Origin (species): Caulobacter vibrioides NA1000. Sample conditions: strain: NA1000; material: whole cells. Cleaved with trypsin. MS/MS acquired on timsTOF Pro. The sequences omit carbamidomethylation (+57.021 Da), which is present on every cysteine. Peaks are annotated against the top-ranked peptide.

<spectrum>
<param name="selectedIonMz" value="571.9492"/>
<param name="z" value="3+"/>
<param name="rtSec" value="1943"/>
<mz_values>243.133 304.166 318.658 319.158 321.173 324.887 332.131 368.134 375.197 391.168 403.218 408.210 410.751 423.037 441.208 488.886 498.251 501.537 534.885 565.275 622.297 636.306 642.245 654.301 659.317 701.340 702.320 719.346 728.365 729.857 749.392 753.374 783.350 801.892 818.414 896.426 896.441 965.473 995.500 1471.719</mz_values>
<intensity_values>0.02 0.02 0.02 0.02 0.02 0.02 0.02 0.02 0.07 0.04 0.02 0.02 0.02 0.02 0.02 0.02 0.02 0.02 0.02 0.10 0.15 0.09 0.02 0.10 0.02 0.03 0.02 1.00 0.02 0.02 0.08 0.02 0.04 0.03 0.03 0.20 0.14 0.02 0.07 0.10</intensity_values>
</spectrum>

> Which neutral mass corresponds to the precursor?
Evaluating 3 × (m/z − 1.00728) gives 1712.826 Da.

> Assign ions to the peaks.
mz,ion
243.133,b2
304.166,y2
318.658,b6^2+
375.197,b7^2+
498.251,b9^2+
565.275,b5
622.297,y6
636.306,b6
701.340,y7-H2O
702.320,y7-NH3
719.346,y7
749.392,b7
818.414,y8
896.426,b8
995.500,b9
1471.719,y14

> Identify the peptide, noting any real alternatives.
LENAHAIM[Oxidation]VPGGFGER (firm, 99%)

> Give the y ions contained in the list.
y2, y6, y7, y8 and y14.

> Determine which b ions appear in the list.
b2, b5, b6, b7, b8 and b9.

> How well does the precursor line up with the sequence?
Error in ppm: -2.7 (calculated m/z 571.9508).